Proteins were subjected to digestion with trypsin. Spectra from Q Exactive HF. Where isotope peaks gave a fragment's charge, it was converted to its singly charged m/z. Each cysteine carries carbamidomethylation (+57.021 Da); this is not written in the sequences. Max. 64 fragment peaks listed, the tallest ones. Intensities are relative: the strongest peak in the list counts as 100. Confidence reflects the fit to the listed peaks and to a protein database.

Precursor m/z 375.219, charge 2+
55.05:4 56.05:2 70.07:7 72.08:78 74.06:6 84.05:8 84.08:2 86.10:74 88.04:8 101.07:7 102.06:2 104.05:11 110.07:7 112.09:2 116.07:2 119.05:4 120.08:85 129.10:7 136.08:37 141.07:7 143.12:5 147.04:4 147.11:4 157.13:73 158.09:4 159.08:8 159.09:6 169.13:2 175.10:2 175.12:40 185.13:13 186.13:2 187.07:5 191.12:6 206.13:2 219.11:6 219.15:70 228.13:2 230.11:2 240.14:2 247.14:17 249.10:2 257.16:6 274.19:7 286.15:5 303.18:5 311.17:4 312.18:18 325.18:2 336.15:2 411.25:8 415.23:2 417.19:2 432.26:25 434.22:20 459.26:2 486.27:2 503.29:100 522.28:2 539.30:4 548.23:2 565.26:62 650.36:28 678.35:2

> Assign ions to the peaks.
175.12 -> y1; 274.19 -> y2; 432.26 -> y4; 503.29 -> y5; 650.36 -> y6; 247.14 -> b2; 158.09 -> y1-NH3; 257.16 -> y2-NH3; 415.23 -> y4-NH3; 486.27 -> y5-NH3; 219.15 -> a2; 141.07 -> internal-GT-H2O; 159.08 -> internal-GT; 191.12 -> internal-FA-CO; 219.11 -> internal-FA; 230.11 -> internal-AGT; 72.08 -> immonium V; 74.06 -> immonium T; 112.09 -> immonium R-NH3; 120.08 -> immonium F

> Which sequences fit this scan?
VFAGTVR
Confidence: 0.95
Also possible: n/a

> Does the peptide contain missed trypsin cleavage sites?
No missed cleavages.

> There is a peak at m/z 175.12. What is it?
Ion y1 is the peak at m/z 175.12: the last residue (R), charge 1+.

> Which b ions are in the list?
b2.